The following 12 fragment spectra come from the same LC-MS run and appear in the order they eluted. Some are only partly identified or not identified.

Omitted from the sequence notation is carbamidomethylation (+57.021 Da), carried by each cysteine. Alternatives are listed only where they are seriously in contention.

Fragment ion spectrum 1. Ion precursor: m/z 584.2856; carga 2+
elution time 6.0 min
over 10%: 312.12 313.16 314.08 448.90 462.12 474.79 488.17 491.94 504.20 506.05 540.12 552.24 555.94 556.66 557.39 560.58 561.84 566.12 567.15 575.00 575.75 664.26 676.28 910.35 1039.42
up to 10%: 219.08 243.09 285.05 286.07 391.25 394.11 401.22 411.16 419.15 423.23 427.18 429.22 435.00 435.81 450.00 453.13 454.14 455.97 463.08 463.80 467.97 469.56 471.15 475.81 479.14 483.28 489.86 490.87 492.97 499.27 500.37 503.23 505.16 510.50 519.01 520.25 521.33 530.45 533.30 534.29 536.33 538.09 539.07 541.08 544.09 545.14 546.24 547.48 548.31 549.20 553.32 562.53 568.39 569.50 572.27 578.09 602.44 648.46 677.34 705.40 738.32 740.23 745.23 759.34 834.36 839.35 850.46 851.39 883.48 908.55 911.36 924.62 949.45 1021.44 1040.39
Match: KEAYGDISER
How sure: 85%
Alternative assignments: something else - 15%
Fragment assignments: 575.00 precursor-18^2, 312.12 b3-17, 910.35 y8, 504.20 y4, 1039.42 y9, 676.28 y6, 664.26 b6, 1040.39 y9 13C, 520.25 y9^2, 911.36 y8 13C, 505.16 y4 13C, 839.35 y7, 1021.44 y9-18, 286.07 y2-18, 759.34 b7-18, 391.25 y3, 677.34 y6 13C

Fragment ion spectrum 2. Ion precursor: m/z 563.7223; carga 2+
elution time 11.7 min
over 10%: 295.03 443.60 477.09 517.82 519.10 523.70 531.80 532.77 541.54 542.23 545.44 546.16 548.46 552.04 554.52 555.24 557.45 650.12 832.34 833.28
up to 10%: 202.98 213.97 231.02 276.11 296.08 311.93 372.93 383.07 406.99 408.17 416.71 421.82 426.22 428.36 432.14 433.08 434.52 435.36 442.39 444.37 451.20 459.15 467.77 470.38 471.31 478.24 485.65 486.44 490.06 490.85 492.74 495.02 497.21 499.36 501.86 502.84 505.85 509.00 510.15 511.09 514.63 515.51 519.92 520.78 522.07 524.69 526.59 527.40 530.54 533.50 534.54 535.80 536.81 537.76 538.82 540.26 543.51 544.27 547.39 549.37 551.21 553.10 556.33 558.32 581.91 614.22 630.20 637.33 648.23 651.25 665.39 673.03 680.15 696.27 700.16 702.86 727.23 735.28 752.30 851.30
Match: unassigned

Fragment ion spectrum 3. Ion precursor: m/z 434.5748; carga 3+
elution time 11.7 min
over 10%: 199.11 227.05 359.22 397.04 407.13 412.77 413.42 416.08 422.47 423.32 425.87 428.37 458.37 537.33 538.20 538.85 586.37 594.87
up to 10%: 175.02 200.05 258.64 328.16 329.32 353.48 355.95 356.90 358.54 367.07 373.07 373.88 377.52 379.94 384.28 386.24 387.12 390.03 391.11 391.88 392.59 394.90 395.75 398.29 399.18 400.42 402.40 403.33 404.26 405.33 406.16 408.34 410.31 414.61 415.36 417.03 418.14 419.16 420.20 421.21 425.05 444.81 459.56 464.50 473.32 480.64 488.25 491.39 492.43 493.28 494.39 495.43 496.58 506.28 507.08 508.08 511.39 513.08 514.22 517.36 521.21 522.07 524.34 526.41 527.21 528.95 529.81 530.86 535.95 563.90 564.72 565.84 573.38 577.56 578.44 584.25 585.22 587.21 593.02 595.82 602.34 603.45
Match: unidentified

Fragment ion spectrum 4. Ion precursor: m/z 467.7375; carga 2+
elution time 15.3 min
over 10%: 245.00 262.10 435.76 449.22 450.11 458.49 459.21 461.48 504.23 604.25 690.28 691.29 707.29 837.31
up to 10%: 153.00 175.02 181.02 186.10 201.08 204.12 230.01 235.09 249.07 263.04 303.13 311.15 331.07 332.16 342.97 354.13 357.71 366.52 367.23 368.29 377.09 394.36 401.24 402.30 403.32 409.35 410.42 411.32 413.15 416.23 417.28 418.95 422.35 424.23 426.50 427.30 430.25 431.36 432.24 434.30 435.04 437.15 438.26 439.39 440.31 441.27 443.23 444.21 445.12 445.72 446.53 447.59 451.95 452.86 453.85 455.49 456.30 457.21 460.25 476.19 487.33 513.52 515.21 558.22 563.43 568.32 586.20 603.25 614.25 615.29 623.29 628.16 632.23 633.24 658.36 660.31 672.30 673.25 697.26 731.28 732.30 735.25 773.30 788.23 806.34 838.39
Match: none found

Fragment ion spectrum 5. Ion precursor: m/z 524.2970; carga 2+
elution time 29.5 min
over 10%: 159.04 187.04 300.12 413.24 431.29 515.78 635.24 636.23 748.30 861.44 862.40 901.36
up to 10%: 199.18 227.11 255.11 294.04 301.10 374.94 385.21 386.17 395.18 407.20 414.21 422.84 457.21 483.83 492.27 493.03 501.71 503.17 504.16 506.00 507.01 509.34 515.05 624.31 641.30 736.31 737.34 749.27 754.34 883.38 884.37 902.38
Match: SVLINNLM[Oxidation]K
How sure: 95%
Fragment assignments: 431.29 y7^2, 861.44 y7, 635.24 y5, 748.30 y6, 300.12 b3, 413.24 b4, 862.40 y7 13C, 187.04 b2, 159.04 a2, 636.23 y5 13C, 901.36 b8, 749.27 y6 13C, 385.21 a4, 294.04 y2, 884.37 b8-17, 407.20 y3, 414.21 b4 13C, 737.34 b7-17, 902.38 b8 13C, 754.34 b7, 641.30 b6, 883.38 b8-18, 395.18 b4-18

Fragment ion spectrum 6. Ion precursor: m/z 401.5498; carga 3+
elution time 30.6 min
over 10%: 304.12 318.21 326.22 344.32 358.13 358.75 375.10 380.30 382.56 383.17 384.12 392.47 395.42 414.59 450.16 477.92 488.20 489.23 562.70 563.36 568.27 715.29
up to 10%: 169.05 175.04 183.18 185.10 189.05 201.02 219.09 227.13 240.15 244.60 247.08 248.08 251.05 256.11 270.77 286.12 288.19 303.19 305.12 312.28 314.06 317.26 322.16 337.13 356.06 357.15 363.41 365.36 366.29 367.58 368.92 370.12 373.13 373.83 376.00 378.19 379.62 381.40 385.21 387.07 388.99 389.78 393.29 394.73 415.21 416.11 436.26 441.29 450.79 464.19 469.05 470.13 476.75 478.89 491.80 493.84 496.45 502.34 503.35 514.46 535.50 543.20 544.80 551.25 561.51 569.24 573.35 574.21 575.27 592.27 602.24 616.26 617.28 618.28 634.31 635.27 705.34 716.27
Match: no confident match

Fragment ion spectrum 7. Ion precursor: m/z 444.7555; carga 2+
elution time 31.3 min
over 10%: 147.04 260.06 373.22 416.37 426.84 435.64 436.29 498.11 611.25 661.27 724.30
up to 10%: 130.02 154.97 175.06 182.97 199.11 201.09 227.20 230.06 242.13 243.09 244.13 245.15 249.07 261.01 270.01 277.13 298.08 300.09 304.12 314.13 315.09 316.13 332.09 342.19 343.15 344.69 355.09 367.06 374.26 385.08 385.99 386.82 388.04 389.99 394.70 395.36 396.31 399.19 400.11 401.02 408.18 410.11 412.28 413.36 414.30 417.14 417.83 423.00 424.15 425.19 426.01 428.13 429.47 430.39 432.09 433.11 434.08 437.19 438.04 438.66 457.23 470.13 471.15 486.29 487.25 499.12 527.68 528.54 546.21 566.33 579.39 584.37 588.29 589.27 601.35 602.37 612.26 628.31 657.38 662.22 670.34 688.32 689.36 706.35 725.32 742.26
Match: not identified

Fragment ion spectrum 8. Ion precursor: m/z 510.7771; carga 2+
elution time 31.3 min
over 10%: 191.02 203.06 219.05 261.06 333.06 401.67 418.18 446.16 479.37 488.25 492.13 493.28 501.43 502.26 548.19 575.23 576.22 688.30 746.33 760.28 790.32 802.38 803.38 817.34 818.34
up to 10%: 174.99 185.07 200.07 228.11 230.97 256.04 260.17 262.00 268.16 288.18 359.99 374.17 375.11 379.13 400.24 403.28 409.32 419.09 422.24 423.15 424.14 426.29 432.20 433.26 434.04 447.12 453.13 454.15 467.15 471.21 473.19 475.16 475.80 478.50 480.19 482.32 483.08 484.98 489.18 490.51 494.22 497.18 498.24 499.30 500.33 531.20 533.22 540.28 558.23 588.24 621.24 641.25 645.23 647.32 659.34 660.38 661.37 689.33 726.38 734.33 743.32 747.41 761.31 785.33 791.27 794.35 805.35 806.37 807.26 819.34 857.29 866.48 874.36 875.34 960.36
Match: no reliable match

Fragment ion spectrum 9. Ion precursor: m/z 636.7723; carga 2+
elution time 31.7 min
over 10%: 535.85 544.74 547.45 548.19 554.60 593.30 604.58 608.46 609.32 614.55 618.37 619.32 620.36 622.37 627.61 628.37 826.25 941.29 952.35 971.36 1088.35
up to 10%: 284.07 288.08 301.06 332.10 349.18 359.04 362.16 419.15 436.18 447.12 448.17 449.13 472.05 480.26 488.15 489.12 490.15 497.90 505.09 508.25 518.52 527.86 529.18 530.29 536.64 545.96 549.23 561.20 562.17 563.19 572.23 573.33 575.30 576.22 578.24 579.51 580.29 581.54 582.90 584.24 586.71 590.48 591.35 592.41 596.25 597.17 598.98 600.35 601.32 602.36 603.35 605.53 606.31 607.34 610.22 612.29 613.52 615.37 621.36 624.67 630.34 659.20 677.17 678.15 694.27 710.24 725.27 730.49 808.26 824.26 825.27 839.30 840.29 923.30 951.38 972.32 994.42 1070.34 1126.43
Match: none found

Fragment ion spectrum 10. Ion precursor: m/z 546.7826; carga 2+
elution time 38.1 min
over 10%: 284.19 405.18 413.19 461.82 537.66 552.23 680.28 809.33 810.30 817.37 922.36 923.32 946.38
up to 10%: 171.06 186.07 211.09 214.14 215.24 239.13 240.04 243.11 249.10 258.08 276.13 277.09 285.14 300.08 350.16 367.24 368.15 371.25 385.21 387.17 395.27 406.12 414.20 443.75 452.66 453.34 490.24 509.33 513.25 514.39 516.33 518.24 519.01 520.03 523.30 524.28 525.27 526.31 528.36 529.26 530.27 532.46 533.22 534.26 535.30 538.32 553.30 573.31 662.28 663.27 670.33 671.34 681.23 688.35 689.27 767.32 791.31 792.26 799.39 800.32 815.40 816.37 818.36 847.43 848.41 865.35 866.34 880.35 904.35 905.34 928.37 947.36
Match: GLLEQFEEK
How sure: 99%
Fragment assignments: 461.82 y7^2, 809.33 y6, 922.36 y7, 680.28 y5, 537.66 precursor-18^2, 284.19 b3, 413.19 b4, 810.30 y6 13C, 946.38 b8, 405.18 y3, 923.32 y7 13C, 817.37 b7, 552.23 y4, 276.13 y2, 688.35 b6, 681.23 y5 13C, 524.28 b5-17, 171.06 b2, 258.08 y2-18, 387.17 y3-18, 385.21 a4, 662.28 y5-18, 947.36 b8 13C, 523.30 b5-18, 518.24 y8^2, 791.31 y6-18, 818.36 b7 13C, 671.34 b6-17, 553.30 y4 13C, 395.27 b4-18, 689.27 b6 13C, 800.32 b7-17, 406.12 y3 13C, 525.27 b5-17 13C, 414.20 b4 13C

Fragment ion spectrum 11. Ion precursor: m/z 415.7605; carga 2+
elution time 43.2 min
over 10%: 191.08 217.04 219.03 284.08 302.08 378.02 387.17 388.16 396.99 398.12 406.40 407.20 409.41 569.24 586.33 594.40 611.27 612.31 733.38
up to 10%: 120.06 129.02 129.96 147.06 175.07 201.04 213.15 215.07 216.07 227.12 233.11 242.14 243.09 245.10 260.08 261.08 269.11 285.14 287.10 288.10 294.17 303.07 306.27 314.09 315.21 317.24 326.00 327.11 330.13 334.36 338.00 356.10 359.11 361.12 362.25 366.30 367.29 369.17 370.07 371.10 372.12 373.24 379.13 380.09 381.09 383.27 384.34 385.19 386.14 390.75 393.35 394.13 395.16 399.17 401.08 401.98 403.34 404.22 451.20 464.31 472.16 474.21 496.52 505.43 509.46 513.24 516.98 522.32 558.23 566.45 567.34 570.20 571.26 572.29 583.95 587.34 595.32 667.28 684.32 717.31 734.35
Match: unassigned

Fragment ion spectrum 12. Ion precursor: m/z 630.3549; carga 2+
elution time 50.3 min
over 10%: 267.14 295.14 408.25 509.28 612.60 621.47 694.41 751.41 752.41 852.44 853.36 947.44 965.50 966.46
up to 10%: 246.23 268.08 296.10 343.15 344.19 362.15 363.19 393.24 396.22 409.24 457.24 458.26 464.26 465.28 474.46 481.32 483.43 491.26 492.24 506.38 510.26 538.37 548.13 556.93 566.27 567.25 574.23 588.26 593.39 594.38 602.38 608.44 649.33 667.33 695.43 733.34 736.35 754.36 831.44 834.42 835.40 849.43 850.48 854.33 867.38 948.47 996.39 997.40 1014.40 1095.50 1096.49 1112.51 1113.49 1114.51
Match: HRNSMKVFLK
How sure: 45%
Alternative assignments: something else - 55%
Fragment assignments: 852.44 y7, 621.47 precursor-18^2, 966.46 y8, 408.25 b3, 834.42 y7-18, 1113.49 b9, 1095.50 b9-18, 506.38 y4, 409.24 b3 13C, 1114.51 b9 13C, 736.35 b6-18, 754.36 b6

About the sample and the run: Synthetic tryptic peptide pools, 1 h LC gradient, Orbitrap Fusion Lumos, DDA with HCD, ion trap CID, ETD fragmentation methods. Recorded for this sample: run type: standard; material: synthetic tryptic peptide pool. Fragmentation mode: CID. The fragment scans are low resolution (about ±0.5 m/z). Origin: chemical peptide synthesis.